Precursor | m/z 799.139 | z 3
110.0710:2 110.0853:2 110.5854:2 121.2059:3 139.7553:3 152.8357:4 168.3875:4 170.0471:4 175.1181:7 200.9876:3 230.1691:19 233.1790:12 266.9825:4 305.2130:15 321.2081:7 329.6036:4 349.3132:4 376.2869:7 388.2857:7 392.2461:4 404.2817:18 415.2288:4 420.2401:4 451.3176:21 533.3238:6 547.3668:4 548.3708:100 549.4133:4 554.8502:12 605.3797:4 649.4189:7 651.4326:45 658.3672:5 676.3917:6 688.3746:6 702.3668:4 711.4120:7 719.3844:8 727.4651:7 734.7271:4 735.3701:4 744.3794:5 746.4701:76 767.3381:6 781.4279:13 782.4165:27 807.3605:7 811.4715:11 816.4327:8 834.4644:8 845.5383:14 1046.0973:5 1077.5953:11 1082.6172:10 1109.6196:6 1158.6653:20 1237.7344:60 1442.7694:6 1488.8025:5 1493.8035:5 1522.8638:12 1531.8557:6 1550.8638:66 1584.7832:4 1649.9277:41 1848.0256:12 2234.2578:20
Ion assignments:
451.3176  y1+
548.3708  y2+
649.4189  y3+
746.4701  y4+
845.5383  y5+
1158.6653  y8+
404.2817  b1+
676.3917  b4+
554.8502  b5++
1237.7344  b6+
711.4120  b8++
1550.8638  b9+
1649.9277  b10+
1848.0256  b12+
376.2869  a1+
1522.8638  a9+
305.2130  tag ion
Candidate peptides:
1) (tmtpro)-VGSQK(tmtpro)EPSEVPTPK(tmtpro) | 99%
Explained intensity: 57%
Bonds covered: 10 of 13
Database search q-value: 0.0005
Protein: High mobility group protein HMG-I/HMG-Y (Hmga1, P17095)
Position in protein: 42-55
Taxon: Mus musculus
Observed mass: 2394.395 Da
Peptide ends: one end was not made by the enzyme
Stretches of unproven order: G2-Q4, P7-S8

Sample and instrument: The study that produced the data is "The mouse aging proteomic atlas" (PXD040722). This sample is of Mus musculus origin. Experimental condition: strain: C57BL/6J; genotype: wild type; mixed in run: ages 6, 15, 24 and 30 months. Proteolysis was carried out with trypsin. Instrument | Orbitrap Fusion Lumos.